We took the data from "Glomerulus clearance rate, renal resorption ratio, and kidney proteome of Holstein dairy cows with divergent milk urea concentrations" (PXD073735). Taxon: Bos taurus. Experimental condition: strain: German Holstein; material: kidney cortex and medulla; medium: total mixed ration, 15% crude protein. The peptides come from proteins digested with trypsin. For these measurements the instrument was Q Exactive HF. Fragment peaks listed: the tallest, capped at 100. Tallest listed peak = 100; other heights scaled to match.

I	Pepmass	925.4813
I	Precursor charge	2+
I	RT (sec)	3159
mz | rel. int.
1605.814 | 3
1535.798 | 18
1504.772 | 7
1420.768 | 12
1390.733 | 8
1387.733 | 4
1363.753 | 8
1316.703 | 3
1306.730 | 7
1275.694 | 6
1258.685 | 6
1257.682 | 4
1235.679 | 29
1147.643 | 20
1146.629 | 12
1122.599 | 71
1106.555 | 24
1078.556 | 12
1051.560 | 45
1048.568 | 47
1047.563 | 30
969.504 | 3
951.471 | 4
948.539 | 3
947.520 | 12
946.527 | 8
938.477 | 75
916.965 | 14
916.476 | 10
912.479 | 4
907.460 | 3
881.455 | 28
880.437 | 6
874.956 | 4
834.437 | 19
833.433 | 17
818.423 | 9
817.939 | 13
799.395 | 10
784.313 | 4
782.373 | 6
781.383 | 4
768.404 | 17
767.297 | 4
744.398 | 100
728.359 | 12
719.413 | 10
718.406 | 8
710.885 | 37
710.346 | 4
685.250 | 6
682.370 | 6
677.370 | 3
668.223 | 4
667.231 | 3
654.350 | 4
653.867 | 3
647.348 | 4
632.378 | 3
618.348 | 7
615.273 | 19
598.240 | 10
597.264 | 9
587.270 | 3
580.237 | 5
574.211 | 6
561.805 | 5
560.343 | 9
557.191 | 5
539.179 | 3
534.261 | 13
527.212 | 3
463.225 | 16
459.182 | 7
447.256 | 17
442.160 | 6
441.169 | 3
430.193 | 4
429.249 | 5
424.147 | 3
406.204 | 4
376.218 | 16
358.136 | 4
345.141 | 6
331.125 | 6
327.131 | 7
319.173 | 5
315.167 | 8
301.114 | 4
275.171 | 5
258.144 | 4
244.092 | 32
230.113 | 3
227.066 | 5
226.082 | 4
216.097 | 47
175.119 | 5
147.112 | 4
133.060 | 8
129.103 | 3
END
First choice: TNVN(deam)GGAIALGHPLAGSGSR
Probability: 99%
Calculated monoisotopic mass: 1848.9442 Da; Precursor mass error: +2.1 ppm; Cleavages seen: 18 of 19; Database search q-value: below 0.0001; Organism: Bos taurus; Measured neutral mass: 1848.948 Da
Explained peaks:
m/z 175.119: y_1
m/z 319.173: y_3
m/z 406.204: y_4
m/z 463.225: y_5
m/z 534.261: y_6
m/z 647.348: y_7
m/z 744.398: y_8
m/z 881.455: y_9
m/z 938.477: y_10
m/z 1051.560: y_11
m/z 1122.599: y_12
m/z 561.805: y_12++
m/z 1235.679: y_13
m/z 618.348: y_13++
m/z 1306.730: y_14
m/z 653.867: y_14++
m/z 1363.753: y_15
m/z 682.370: y_15++
m/z 1420.768: y_16
m/z 710.885: y_16++
m/z 1535.798: y_17
m/z 768.404: y_17++
m/z 817.939: y_18++
m/z 874.956: y_19++
m/z 216.097: b_2
m/z 315.167: b_3
m/z 430.193: b_4
m/z 615.273: b_7
m/z 728.359: b_8
m/z 799.395: b_9
m/z 912.479: b_10
m/z 969.504: b_11
m/z 1106.555: b_12
m/z 1316.703: b_14
m/z 1387.733: b_15
m/z 527.212: b_6-NH3
m/z 597.264: b_7-H2O
m/z 598.240: b_7-NH3
m/z 710.346: b_8-H2O
m/z 781.383: b_9-H2O
m/z 782.373: b_9-NH3
m/z 916.476: parent-H2O++
m/z 916.965: parent-NH3++
m/z 301.114: internal-N(deam)GGA